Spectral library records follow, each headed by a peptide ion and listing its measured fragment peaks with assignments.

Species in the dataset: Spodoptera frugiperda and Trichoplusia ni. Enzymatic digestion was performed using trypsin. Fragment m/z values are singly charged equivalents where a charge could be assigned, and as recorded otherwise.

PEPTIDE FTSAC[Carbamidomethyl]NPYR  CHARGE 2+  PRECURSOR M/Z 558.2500
BEGIN PEAKS
- 110.0716|9
- 120.0810|100 = immonium F
- 129.1024|16
- 130.0865|5
- 131.0816|6 = SA-CO internal
- 133.0431|8 = immonium C(cam)
- 136.0757|24 = immonium Y
- 147.1128|8
- 158.0925|4 = y1-NH3
- 159.0766|4 = SA internal
- 161.0918|4
- 171.0764|5
- 171.1128|4
- 175.1190|26 = y1
- 176.1070|63
- 186.0913|8
- 193.0972|37
- 197.0557|6
- 221.0948|7
- 221.1283|44 = a2
- 231.1131|17 = b2-H2O
- 244.1656|5
- 249.1236|11 = b2
- 300.1292|5
- 316.1295|6
- 318.1448|9 = b3-H2O
- 368.2292|6
- 418.2084|17 = y3-NH3
- 435.2354|25 = y3
- 527.3193|5
- 532.2529|6 = y4-NH3
- 549.2784|17 = y4
- 571.2838|5
- 709.3065|35 = y5
- 766.3176|18
- 780.3445|23 = y6
- 867.3768|87 = y7
- 877.3422|4
- 895.3605|12
- 968.4245|22 = y8
END PEAKS
P(correct): 0.99

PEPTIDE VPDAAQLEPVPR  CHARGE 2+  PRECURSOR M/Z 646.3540
BEGIN PEAKS
- 169.1338|14 = a2
- 175.1201|4 = y1
- 183.1494|5
- 185.0928|7 = PD-CO internal
- 197.1286|7 = b2
- 213.0872|29 = PD internal
- 255.1457|9 = y2-NH3
- 272.1715|21 = y2
- 284.1241|41 = PDA internal
- 312.1553|13 = b3
- 327.1662|6
- 355.1590|24 = PDAA internal
- 372.1873|4
- 383.1924|13 = b4
- 387.1862|9
- 404.2480|5
- 426.2355|6 = a5
- 454.2293|10 = b5
- 468.2935|77 = y4
- 472.2722|5
- 483.2193|20 = PDAAQ internal
- 579.3207|5 = y5-H2O
- 582.2863|9 = b6
- 588.3083|8 = y11-NH3(2+)
- 596.3055|11 = PDAAQL internal
- 596.8203|70 = y11(2+)
- 597.3297|77 = y5
- 695.3742|4 = b7
- 710.4207|69 = y6
- 725.3477|11
- 820.4688|5 = y7-H2O
- 821.4579|7 = y7-NH3
- 824.4137|7 = b8
- 838.4788|75 = y7
- 909.5157|68 = y8
- 921.4738|4 = b9
- 980.5537|57 = y9
- 1077.5642|7 = y10-H2O
- 1095.5796|100 = y10
- 1192.6313|31 = y11
END PEAKS
P(correct): 0.99

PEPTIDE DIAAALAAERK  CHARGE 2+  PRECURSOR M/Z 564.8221
BEGIN PEAKS
- 129.1024|12 = y1-H2O
- 130.0866|8 = y1-NH3
- 136.0760|9
- 147.1134|14 = y1
- 187.0715|8
- 201.1236|58 = a2
- 214.1194|5 = AAA internal
- 229.1187|37 = b2
- 233.0959|4
- 240.1347|4
- 248.1608|12
- 258.1451|5
- 286.1404|7
- 300.1555|38 = b3
- 334.6681|5
- 371.1926|20 = b4
- 442.2304|17 = b5
- 446.2384|5
- 477.7053|8
- 478.2542|4
- 503.2949|13 = y4
- 534.2514|7
- 555.7750|15
- 559.2480|6
- 574.3317|45 = y5
- 593.2803|7
- 630.3588|4
- 633.3017|5
- 687.4170|45 = y6
- 701.3968|4
- 730.3348|31
- 758.4540|61 = y7
- 772.4362|4
- 829.4898|63 = y8
- 843.4193|15
- 881.3995|4
- 884.4222|8
- 900.5274|100 = y9
- 1433.6782|12
- 1562.7159|12
END PEAKS
P(correct): 0.99

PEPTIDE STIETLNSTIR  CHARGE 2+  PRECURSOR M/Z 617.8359
BEGIN PEAKS
- 143.0815|2
- 161.0923|7 = a2
- 171.0773|5 = b2-H2O
- 175.1189|8 = y1
- 178.2367|2
- 187.1447|6 = TI-CO internal
- 189.0874|14 = b2
- 215.1390|10 = TI internal
- 243.1338|10 = IE internal
- 249.0998|2
- 258.1222|7
- 267.1100|4
- 274.1881|6
- 284.1611|22 = b3-H2O
- 300.1204|2
- 302.1722|2 = b3
- 326.1716|2 = TIE-H2O internal
- 344.1849|5 = TIE internal
- 413.2037|2 = b4-H2O
- 431.2143|2 = b4
- 476.2813|9 = y4
- 496.2424|2
- 514.2545|2 = b5-H2O
- 514.7953|1 = y9-H2O(2+)
- 532.2699|1
- 560.2797|1
- 573.3040|2 = y5-NH3
- 590.3261|26 = y5
- 675.3116|2
- 703.4102|30 = y6
- 786.4500|1 = y7-H2O
- 804.4579|75 = y7
- 864.4131|1
- 915.4851|23 = y8-H2O
- 933.5000|100 = y8
- 941.3533|1
- 1046.5865|32 = y9
- 1160.8345|1
- 1413.7134|3
- 1526.8098|3
END PEAKS
P(correct): 0.99